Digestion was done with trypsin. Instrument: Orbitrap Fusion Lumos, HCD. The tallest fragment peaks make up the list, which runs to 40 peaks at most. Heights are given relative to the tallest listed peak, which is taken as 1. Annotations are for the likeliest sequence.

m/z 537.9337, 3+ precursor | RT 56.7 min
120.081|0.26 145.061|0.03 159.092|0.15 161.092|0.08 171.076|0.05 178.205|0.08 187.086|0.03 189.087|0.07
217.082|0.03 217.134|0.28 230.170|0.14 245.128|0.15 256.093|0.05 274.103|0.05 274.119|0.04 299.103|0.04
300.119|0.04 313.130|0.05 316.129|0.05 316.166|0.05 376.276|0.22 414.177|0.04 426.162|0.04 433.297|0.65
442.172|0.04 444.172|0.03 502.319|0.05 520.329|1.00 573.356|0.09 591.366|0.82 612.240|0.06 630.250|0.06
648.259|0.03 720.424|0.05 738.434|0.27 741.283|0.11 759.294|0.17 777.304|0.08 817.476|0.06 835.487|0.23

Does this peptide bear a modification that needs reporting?
Yes, record a TMT 6/10/11-plex tag on K13.

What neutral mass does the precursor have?
The expression (m/z − 1.00728) × 3 evaluates to 1610.779 Da.

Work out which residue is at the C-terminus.
Lysine [K].

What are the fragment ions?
{"immonium F": 120.081, "int GS": 145.061, "immonium W": 159.092, "a2": 161.092, "b2-18": 171.076, "b2": 189.087, "int SE": 217.082, "int PF-28": 217.134, "whole tag": 230.170, "int PF": 245.128, "int SEG-18": 256.093, "int SEG": 274.103, "int SW": 274.119, "b3-18": 300.119, "int WE": 316.129, "int PFA": 316.166, "y1": 376.276, "y2": 433.297, "b5-18": 444.172, "y3-18": 502.319, "y3": 520.329, "y4-18": 573.356, "y4": 591.366, "b6-18": 630.250, "b6": 648.259, "y5-18": 720.424, "y5": 738.434, "b7-18": 759.294, "b7": 777.304, "y6-18": 817.476, "y6": 835.487}

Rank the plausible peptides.
TSEGSWEPFASGK[+229.1629], probability 99%

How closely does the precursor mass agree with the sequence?
The computed m/z is 537.9333; the error is therefore +0.8 ppm.

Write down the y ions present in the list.
y1, y2, y3, y4, y5 and y6.

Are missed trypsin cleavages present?
Missed cleavages: none.

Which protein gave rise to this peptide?
Transthyretin (Ttr, P07309), residues 56 to 68.